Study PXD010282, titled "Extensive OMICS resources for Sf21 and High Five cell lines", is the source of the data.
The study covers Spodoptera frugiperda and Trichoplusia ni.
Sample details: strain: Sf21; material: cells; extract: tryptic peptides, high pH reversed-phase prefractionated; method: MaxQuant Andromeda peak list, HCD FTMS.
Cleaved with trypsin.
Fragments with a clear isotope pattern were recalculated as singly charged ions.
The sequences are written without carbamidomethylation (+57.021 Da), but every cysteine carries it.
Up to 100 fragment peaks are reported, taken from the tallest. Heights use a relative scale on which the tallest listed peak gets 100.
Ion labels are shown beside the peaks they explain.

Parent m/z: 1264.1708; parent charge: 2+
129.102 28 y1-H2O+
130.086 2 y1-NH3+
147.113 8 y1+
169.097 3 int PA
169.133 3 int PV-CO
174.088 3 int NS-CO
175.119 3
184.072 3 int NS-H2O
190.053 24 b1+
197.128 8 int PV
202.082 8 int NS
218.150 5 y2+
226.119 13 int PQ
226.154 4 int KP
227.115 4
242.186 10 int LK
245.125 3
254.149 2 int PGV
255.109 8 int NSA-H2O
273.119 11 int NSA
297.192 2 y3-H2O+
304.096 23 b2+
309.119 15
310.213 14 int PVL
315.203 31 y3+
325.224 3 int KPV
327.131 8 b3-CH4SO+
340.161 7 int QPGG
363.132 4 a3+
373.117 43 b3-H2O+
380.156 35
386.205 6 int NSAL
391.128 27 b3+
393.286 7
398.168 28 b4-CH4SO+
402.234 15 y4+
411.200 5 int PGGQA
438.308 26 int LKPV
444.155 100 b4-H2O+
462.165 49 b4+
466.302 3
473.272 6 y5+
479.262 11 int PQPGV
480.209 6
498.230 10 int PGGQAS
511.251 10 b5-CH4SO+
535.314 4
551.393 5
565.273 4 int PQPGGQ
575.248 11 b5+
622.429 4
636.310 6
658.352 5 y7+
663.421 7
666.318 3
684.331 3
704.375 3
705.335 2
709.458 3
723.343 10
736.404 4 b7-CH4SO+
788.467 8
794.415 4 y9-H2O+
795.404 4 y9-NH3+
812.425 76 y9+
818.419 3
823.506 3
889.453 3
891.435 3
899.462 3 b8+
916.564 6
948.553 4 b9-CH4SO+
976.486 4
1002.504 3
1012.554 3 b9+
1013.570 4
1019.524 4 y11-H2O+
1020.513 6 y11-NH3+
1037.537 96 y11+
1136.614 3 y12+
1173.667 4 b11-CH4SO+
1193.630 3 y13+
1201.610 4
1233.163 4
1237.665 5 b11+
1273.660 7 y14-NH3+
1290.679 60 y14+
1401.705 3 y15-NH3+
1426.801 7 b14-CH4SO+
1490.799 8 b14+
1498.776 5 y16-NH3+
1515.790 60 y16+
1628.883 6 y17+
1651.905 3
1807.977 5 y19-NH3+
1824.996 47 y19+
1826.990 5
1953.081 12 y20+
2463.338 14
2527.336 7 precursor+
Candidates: {"(+42.01)-M(+15.99)NSALKPVLPQPGVPQPGGQASPAK": "99%"}
Modified residues: acetylation on the N-terminus and oxidation on M1
Precursor mass error: +0.2 ppm
Matched intensity: 84%
Bond coverage: 19 of 24
Order taken from the database: P7-V8, P10-Q11, P15-Q16, P17-G18, G19-Q20